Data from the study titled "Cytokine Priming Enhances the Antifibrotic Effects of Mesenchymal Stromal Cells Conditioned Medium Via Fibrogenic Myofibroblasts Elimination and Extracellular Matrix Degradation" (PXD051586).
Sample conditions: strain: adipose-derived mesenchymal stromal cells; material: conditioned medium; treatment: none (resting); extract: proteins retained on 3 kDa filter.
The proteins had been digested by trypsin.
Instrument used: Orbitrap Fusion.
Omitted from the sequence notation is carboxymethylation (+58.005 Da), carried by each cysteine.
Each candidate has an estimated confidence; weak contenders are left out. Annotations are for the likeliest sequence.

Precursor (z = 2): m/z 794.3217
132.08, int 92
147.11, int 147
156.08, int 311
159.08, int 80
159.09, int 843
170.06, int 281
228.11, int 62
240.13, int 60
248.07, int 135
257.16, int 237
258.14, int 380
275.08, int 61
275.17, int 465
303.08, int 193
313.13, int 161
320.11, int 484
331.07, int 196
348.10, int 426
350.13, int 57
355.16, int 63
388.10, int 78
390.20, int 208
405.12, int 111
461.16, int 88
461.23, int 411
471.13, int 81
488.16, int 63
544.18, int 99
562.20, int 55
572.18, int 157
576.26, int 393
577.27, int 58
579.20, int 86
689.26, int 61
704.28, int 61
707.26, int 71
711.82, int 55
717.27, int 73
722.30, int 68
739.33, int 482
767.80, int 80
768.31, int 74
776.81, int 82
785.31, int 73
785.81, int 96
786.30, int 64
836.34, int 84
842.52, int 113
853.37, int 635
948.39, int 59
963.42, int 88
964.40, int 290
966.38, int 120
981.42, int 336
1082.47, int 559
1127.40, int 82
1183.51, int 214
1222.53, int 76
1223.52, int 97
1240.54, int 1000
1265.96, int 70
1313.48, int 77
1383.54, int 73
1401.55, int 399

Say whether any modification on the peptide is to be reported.
None to report.

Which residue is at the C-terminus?
That is lysine (K).

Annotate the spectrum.
* 147.11 = y1
* 275.17 = y2
* 390.20 = y3
* 461.23 = y4
* 576.26 = y5
* 739.33 = y6
* 853.37 = y7
* 981.42 = y8
* 1082.47 = y9
* 1183.51 = y10
* 1240.54 = y11
* 1401.55 = y12
* 348.10 = b2
* 405.12 = b3
* 1127.40 = b9
* 1313.48 = b11
* 257.16 = y2-H2O
* 258.14 = y2-NH3
* 722.30 = y6-NH3
* 836.34 = y7-NH3
* 963.42 = y8-H2O
* 964.40 = y8-NH3
* 1222.53 = y11-H2O
* 1223.52 = y11-NH3
* 1383.54 = y12-H2O
* 488.16 = b4-H2O
* 320.11 = a2
* 785.31 = precursor-H2O(2+)
* 785.81 = precursor-NH3(2+)
* 159.08 = internal-GT
* 350.13 = internal-YDA
* 159.09 = W immonium

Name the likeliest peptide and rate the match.
WCGTTQNYDADQK (99%)